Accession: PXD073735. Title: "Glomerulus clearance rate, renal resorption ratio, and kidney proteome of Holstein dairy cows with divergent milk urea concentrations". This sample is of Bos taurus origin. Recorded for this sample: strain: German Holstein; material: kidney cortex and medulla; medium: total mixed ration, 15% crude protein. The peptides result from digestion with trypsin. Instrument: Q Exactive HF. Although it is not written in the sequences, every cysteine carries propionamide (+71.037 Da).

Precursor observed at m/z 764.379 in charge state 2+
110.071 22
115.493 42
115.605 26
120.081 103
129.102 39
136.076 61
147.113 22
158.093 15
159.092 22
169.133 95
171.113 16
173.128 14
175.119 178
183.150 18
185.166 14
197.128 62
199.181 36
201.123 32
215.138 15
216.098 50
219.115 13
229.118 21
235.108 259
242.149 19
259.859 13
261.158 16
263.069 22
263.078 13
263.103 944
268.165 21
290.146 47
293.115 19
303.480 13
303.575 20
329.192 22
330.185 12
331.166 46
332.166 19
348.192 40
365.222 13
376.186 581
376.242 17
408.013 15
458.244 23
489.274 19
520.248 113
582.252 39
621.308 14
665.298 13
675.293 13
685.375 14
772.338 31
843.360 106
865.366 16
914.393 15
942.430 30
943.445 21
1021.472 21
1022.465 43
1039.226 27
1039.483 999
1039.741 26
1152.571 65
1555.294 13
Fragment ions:
120.081 imm. F
136.076 imm. Y
158.093 y1-NH3
159.092 imm. W
169.133 int(PV-CO)
171.113 int(VA)
175.119 y1
197.128 int(PV)
235.108 a2
261.158 int(FL)
263.103 b2
268.165 int(PVA)
290.146 y2
293.115 int(YE)
348.192 a3
376.186 b3
489.274 b4
520.248 y8^2
582.252 y4
843.360 y6
942.430 y7
1021.472 y8-H2O
1022.465 y8-NH3
1039.483 y8
1152.571 y9
Peptide matches:
1. DFLIPVAW(kyn)YEDR (90%)
Modified residues: oxidation to kynurenine on W8
Chemical formula: C72H102N16O21
Calculated monoisotopic mass: 1526.7405 Da
Bond coverage: 8 of 11
Protein: Homogentisate 1,2-dioxygenase (HGD, A0A3Q1N7G4)
Taxon: Bos taurus
Residues whose order the peaks leave open: D1-F2, A7-W8, Y9-E10